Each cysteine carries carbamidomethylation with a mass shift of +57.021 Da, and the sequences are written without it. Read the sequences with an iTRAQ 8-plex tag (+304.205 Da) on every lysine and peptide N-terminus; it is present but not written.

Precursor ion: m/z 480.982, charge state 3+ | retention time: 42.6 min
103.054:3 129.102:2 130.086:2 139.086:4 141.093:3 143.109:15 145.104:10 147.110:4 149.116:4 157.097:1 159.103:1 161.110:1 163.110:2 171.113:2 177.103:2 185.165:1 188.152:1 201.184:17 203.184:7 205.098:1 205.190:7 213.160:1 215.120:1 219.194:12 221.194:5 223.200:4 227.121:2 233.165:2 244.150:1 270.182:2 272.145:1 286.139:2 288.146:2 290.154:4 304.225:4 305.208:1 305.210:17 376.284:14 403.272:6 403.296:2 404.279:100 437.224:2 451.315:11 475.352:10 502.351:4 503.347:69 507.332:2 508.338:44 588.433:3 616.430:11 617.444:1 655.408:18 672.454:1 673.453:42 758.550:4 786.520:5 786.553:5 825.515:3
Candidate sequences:
1. VVIGLFGK - confident, 99%
PTMs: only the fixed ones | Formula: C55[13C]14H117N15[15N]2O15 | Theoretical neutral mass: 1439.9325 Da | Explained intensity: 69% | Cleavages seen: 7 of 7 | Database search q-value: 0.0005 | Protein: Peptidyl-prolyl cis-trans isomerase (PPIB, A0ABI8A4M7) | Location: 60-67 | Species: Felis catus
Fragment annotation: 171.113 (int(IG)), 177.103 (int(FG-28)), 185.165 (int(VI-28)), 205.098 (int(FG)), 213.160 (int(VI)), 270.182 (int(VIG)), 305.210 (intact tag), 376.284 (a1), 404.279 (b1), 451.315 (y1), 475.352 (a2), 503.347 (b2), 508.338 (y2), 588.433 (a3), 616.430 (b3), 655.408 (y3), 673.453 (b4), 825.515 (y5)

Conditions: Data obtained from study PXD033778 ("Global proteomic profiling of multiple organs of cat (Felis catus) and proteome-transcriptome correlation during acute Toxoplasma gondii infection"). In terms of species, the sample is from Felis catus. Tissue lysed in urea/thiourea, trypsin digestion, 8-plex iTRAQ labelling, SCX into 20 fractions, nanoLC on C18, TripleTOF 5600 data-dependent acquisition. Conditions of this sample: time: 7 days post-infection. Digestion: trypsin. MS instrument: TripleTOF 5600.